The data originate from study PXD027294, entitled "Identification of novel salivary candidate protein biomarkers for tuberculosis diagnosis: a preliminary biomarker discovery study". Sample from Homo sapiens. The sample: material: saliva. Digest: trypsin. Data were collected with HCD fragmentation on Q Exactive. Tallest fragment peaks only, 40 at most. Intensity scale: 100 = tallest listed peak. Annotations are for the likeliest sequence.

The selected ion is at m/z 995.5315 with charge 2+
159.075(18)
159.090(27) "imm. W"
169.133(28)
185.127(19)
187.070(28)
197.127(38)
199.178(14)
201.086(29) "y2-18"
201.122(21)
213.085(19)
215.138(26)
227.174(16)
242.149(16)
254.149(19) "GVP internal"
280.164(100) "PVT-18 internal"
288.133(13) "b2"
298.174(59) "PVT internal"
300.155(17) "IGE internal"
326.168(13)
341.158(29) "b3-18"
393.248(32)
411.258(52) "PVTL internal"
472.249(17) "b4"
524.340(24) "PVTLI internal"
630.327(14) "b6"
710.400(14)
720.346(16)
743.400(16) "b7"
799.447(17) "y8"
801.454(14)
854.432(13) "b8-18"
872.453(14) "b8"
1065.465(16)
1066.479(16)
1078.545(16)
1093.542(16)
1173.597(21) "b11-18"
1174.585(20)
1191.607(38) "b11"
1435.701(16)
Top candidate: WTAISALEYGVPVTLIGEA 90%
Modified residues: none
Molecular formula: C93H144N20O28
Calculated monoisotopic mass: 1989.0459 Da
Bond coverage: 6 of 18
Organism: Homo sapiens
Neutral mass: 1989.048 Da
Termini: one end was not made by the enzyme
Order taken from the database: W1-T2, A3-I4, S5-A6, Y9-V11, P12-A19